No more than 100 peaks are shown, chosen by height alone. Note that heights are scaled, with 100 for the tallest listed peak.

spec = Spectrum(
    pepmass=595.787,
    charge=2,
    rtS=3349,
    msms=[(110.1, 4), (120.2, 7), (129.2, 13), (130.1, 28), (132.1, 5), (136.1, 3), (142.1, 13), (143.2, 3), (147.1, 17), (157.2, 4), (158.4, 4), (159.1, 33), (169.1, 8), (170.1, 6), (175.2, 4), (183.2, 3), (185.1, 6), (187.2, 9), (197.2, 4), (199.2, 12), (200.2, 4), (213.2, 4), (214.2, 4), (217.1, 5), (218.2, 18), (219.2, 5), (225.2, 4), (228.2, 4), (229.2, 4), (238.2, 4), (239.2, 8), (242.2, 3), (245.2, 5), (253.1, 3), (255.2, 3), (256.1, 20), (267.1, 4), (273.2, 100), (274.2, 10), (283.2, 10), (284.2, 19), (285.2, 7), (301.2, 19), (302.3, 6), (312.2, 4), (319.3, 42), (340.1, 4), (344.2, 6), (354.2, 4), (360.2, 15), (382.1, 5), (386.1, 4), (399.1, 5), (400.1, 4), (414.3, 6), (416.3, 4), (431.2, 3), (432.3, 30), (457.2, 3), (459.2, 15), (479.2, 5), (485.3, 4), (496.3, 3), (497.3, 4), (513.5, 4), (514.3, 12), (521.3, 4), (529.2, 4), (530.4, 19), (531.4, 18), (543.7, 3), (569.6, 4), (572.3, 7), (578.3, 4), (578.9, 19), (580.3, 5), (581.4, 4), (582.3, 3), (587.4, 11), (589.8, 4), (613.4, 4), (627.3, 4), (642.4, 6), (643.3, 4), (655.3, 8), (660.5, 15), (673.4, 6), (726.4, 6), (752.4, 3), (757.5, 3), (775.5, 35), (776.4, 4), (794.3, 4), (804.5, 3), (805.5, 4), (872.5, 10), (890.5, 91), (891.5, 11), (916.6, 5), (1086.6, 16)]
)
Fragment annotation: y1-H2O (129.2), y1-NH3 (130.1), y1 (147.1), W immonium (159.1), y2 (218.2), a2 (273.2), b2-H2O (283.2), b2-NH3 (284.2), b2 (301.2), y3 (319.3), b3-NH3 (399.1), y4-H2O (414.3), b3 (416.3), y4 (432.3), y5-H2O (513.5), y5-NH3 or b4-NH3 (514.3), y5 (531.4), y6 (660.5), y7-H2O (757.5), y7 (775.5), y7 M+1 (776.4), b7 (872.5), y8 (890.5), y8 M+1 (891.5)
Peptide: NWDDEVLTAK
P(correct): 99%
Chemical formula: C52H79N13O19; Intensity explained: 55%; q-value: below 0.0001; Source protein: Putative thymidylate kinase (SPN3US_0100, G5DEJ3); Protein positions: 144-153; Organism: Salmonella phage; Precursor neutral mass: 1189.559 Da; Stretches of unproven order: N1-W2

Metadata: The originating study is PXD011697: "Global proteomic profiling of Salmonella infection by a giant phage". Taxonomy: Salmonella phage SPN3US. Experimental condition: material: cells; medium: M9CA medium with glucose. Digestion enzyme: trypsin. What were the spectra measured on? Orbitrap Fusion Lumos. Expect fragment mass errors of up to 0.5 m/z.